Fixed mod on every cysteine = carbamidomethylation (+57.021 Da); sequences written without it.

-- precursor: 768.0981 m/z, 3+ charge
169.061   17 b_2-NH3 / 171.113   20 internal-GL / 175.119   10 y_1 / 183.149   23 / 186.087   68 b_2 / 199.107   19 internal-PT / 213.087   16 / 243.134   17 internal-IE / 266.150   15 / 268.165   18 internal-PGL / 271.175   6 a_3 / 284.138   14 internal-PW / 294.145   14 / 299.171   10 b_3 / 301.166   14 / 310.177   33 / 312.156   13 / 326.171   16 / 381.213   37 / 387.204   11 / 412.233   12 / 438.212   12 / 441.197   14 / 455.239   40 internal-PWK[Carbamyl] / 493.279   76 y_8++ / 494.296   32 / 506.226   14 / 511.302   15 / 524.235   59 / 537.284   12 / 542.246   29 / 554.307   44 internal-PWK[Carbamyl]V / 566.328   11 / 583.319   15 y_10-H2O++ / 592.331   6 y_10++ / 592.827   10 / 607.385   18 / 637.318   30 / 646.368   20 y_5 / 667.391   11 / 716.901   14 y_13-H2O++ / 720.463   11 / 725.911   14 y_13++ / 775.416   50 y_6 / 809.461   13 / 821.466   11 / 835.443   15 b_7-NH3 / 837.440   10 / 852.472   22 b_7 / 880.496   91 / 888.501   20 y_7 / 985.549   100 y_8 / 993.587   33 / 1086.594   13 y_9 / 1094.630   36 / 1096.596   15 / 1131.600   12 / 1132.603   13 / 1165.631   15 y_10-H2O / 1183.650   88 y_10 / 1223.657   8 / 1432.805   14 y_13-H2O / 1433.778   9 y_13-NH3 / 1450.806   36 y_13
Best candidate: ANIPWK[Carbamyl]VPGLPTPIENMILR [0.55]; [Carbamyl]-ANIPWKVPGLPTPIENMILR [0.45]
Too few site-determining ions to place the modification firmly.
Protein match: Pre-mRNA-processing-splicing factor 8 (PRPF8, Q6P2Q9); Protein positions: 722-741

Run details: Species of origin: Homo sapiens. Sample details: strain: LoVo. Proteolysis: trypsin. Dissociation method: HCD.